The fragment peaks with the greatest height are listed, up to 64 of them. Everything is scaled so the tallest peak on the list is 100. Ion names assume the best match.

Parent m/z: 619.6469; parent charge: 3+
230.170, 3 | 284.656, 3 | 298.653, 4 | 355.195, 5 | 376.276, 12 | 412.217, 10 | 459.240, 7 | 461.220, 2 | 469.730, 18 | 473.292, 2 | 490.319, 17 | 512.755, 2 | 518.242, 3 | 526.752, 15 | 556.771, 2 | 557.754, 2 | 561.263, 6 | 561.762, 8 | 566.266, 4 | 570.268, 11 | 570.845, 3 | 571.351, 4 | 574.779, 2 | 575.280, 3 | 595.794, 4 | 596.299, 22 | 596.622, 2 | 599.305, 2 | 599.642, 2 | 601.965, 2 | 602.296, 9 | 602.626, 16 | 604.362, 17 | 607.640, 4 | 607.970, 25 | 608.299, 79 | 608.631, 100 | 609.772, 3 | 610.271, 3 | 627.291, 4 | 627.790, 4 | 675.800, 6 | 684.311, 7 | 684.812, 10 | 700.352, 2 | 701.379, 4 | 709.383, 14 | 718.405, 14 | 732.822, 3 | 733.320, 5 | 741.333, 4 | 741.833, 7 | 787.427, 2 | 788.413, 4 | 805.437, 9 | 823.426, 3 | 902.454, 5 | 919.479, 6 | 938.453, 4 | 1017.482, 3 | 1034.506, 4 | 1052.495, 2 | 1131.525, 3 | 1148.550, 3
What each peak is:
230.17: whole tag
298.65: b3++
355.20: b4++
376.28: y1+
412.22: b5++
459.24: b2+
461.22: b6-NH3++
469.73: b6++
473.29: y2-NH3+
490.32: y2+
518.24: b7-NH3++
526.75: b7++
561.26: b8-H2O++
561.76: b8-H2O++ isotope
566.27: y8-NH3++
570.27: b8++
574.78: y8++
575.28: y8++ isotope
596.30: b3+
604.36: y3+
627.29: b9++
627.79: b9++ isotope
675.80: b10-NH3++
684.31: b10++
684.81: b10++ isotope
701.38: y4-NH3+
709.38: b4+
718.41: y4+
732.82: b11-NH3++
733.32: b11-NH3++ isotope
741.33: b11++
787.43: y5-H2O+
788.41: y5-NH3+
805.44: y5+
823.43: b5+
902.45: y6-NH3+
919.48: y6+
938.45: b6+
1017.48: y7-NH3+
1034.51: y7+
1052.50: b7+
1131.53: y8-NH3+
1148.55: y8+
Best candidate: [+229.1629]-NDHINDNSNNNK[+229.1629]
Confidence: very strong
PTMs: a TMT 6/10/11-plex tag on the N-terminus and a TMT 6/10/11-plex tag on K12; Calculated monoisotopic mass: 1855.9178 Da; Share of listed intensity explained: 51%; Bond coverage: 10 of 11; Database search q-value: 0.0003; Protein: Uncharacterized protein (PF3D7_0319900, O97279); Protein positions: 176-187; Neutral mass: 1855.919 Da

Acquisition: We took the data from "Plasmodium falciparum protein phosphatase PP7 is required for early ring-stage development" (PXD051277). The sample under study is from Plasmodium falciparum 3D7. Conditions of this sample: strain: 3D7 DiCre PP7-HA:loxP; material: schizonts (saponin-lysed parasite pellet); medium: RPMI 1640 with Albumax II in human erythrocytes; extract: SMOAC phosphopeptide enrichment, basic reversed-phase fractionation; tmt channels: vehicle (DMSO) vs rapamycin-induced PP7 disruption, 5 each; fraction: fraction 4. Digestion was done with trypsin. Fragmentation by CID; spectra measured on Orbitrap Eclipse.